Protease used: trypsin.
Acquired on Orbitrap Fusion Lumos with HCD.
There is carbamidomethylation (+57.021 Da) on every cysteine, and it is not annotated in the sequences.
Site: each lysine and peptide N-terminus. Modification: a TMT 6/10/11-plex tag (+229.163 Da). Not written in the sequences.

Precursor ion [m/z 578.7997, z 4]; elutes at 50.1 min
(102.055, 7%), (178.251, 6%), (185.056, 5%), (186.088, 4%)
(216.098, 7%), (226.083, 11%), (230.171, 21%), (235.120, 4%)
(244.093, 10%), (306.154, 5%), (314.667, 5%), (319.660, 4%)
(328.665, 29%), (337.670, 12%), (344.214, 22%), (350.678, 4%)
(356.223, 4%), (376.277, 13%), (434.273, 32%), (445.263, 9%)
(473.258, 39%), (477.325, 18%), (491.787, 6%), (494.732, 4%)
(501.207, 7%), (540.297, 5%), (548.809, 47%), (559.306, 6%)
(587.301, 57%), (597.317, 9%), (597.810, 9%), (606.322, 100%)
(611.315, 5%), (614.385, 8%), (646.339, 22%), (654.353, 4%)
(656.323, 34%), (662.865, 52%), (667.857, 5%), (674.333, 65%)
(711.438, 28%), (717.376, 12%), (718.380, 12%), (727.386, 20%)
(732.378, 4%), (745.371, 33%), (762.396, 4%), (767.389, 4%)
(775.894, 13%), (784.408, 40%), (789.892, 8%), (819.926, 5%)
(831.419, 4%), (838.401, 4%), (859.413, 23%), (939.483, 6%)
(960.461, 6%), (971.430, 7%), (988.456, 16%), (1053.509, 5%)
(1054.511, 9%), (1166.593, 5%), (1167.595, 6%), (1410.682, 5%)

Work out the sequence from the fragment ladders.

In neutral form, the 4+ precursor at m/z 578.7997 has a mass of 2311.170 Da.

From a start of water plus a proton (19.018), the y ions read from the C-terminal end:
y1 376.277: +357.259 = K(+229.16)
y2 477.325: +101.048 = T
y3 614.385: +137.060 = H
y4 711.438: +97.053 = P
Last y -> MH+ (whole peptide): 1600.74 = an unassigned stretch

Here is the b series, read from the N-terminus and starting from a proton (1.007):
b1 344.214: +343.207 = N with the terminal +229.16
b2 473.258: +129.044 = E
b3 587.301: +114.043 = N
b4 674.333: +87.032 = S
b5 745.371: +71.038 = A
b6 859.413: +114.042 = N
b7 988.456: +129.043 = E

The complement of y 711.438 lies 613.29 from b 988.456: an unassigned stretch

From these steps alone: NENSANE{613.29}PHTK.

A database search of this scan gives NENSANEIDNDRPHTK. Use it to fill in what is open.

IDNDR accounts for the 613.29 gap (calc. 613.282).
The whole peptide comes to 2311.156 Da, against 2311.170 measured.

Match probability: 99%
Annotation:
| m/z | ion |
|---|---|
| 102.055 | immonium E |
| 186.088 | internal AN |
| 216.098 | internal EN-CO |
| 226.083 | internal EN-H2O |
| 230.171 | tag ion |
| 235.120 | internal PH |
| 244.093 | internal EN |
| 344.214 | b1 |
| 356.223 | y4++ |
| 376.277 | y1 |
| 434.273 | y5++ |
| 445.263 | a2 |
| 473.258 | b2 |
| 477.325 | y2 |
| 491.787 | y6++ |
| 501.207 | internal DNDR |
| 540.297 | y7-NH3++ |
| 548.809 | y7++ |
| 559.306 | a3 |
| 587.301 | b3 |
| 597.317 | y8-H2O++ |
| 597.810 | y8-NH3++ |
| 606.322 | y8++ |
| 614.385 | y3 |
| 646.339 | a4 |
| 654.353 | y9-NH3++ |
| 656.323 | b4-H2O |
| 662.865 | y9++ |
| 674.333 | b4 |
| 711.438 | y4 |
| 717.376 | a5 |
| 718.380 | y10-H2O++ |
| 727.386 | y10++ |
| 745.371 | b5 |
| 775.894 | y11-NH3++ |
| 784.408 | y11++ |
| 819.926 | y12++ |
| 831.419 | a6 |
| 859.413 | b6 |
| 960.461 | a7 |
| 971.430 | b7-NH3 |
| 988.456 | b7 |